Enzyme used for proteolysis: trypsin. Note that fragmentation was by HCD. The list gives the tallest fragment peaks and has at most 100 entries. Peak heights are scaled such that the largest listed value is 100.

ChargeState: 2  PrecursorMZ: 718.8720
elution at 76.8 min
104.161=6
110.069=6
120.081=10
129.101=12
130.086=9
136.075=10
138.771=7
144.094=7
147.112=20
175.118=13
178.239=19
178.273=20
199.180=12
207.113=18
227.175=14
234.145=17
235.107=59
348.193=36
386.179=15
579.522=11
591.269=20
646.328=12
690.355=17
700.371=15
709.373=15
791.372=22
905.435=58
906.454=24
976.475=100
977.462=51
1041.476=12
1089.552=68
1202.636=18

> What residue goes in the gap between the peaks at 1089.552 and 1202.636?
Spacing 113.084 -> leucine or isoleucine (L/I), residue mass 113.084.

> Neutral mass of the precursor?
1435.729 Da, where the mass equals 2 times (m/z − 1.00728).

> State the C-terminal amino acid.
The residue is arginine (R).

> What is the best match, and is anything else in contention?
YAIIANTVEETGR
Assignment confidence: almost certain, 99%
Next best: nothing close

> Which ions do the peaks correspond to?
Y immonium 136.075 | y1 175.118 | II-CO internal 199.180 | a2 207.113 | II internal 227.175 | b2 235.107 | b3 348.193 | y5 591.269 | y6 690.355 | y8 905.435 | y9 976.475 | y10 1089.552 | y11 1202.636